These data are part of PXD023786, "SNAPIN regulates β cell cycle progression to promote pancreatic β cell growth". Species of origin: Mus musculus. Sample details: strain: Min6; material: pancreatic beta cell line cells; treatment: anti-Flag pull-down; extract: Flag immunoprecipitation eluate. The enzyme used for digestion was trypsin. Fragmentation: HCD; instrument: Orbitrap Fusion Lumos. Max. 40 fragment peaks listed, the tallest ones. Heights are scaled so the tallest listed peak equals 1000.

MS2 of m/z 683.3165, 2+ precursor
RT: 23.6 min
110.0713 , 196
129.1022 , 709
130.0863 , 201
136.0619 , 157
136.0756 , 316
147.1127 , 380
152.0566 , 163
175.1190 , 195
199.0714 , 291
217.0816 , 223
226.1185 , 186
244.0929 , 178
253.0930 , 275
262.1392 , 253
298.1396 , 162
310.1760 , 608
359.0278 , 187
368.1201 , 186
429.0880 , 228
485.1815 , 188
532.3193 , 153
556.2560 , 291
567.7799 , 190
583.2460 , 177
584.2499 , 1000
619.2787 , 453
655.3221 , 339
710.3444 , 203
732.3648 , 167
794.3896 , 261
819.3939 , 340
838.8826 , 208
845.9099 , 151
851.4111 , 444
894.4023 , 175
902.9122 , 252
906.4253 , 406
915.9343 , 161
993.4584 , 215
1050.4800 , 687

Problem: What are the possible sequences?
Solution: {"ESVGSSSLGNEGSR": "99%"}

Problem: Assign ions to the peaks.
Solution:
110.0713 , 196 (n/a)
129.1022 , 709 (n/a)
130.0863 , 201 (n/a)
136.0619 , 157 (n/a)
136.0756 , 316 (n/a)
147.1127 , 380 (n/a)
152.0566 , 163 (n/a)
175.1190 , 195 (y1)
199.0714 , 291 (b2-H2O)
217.0816 , 223 (b2)
226.1185 , 186 (n/a)
244.0929 , 178 (n/a)
253.0930 , 275 (n/a)
262.1392 , 253 (n/a)
298.1396 , 162 (b3-H2O)
310.1760 , 608 (n/a)
359.0278 , 187 (n/a)
368.1201 , 186 (n/a)
429.0880 , 228 (n/a)
485.1815 , 188 (n/a)
532.3193 , 153 (n/a)
556.2560 , 291 (n/a)
567.7799 , 190 (n/a)
583.2460 , 177 (n/a)
584.2499 , 1000 (n/a)
619.2787 , 453 (y6)
655.3221 , 339 (n/a)
710.3444 , 203 (n/a)
732.3648 , 167 (y7)
794.3896 , 261 (n/a)
819.3939 , 340 (y8)
838.8826 , 208 (n/a)
845.9099 , 151 (n/a)
851.4111 , 444 (n/a)
894.4023 , 175 (n/a)
902.9122 , 252 (n/a)
906.4253 , 406 (y9)
915.9343 , 161 (n/a)
993.4584 , 215 (y10)
1050.4800 , 687 (y11)

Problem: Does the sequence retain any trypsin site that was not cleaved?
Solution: None.

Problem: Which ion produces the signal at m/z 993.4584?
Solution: At m/z 993.4584 the ion is y10, which denotes the last 10 residues (SSSLGNEGSR), charge 1+.

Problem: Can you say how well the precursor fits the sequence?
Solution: That is an error of +1.2 ppm, since the calculated m/z is 683.3157.

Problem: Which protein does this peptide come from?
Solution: OTU domain-containing protein 7B (Otud7b, B2RUR8), residues 470 to 483.